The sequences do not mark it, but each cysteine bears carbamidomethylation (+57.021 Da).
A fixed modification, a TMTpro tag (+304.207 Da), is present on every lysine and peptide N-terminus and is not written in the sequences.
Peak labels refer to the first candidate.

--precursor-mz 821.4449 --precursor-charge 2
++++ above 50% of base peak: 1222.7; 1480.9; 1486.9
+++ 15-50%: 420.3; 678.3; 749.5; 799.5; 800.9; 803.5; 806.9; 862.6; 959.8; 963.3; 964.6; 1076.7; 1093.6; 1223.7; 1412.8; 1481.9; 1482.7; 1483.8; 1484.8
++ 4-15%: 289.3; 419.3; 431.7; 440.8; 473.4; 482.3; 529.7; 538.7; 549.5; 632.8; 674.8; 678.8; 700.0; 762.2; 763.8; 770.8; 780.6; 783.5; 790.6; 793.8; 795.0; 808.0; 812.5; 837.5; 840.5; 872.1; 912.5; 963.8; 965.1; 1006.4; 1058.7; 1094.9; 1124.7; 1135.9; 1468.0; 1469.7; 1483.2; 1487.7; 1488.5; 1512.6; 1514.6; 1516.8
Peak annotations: y3 419.3 | y6 780.6 | y9 1093.6 | y10 1222.7 | b1 420.3 | b2 549.5 | b3 678.3 | b4 749.5 | b5 862.6 | b7 1076.7 | b10 1468.0 | y2-17 289.3 | b7-18 1058.7 | precursor-18^2+ 812.5
Hits:
- DEEALTLFLMR | 99%
Calculated mass: 1640.8768 Da
Matched intensity: 24%
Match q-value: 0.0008
Protein match: Retinal-specific phospholipid-transporting ATPase ABCA4 (Abca4, O35600)

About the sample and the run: The analysed material came from Mus musculus. Sample details: material: retina; mixed conditions: nine mouse strains at 4, 12 and 18 months, both sexes, plus pooled carrier channel. Digestion: trypsin. Instrument: Orbitrap Eclipse; fragmentation: CID. Fragments were measured at unit resolution, so match them within 0.5 m/z.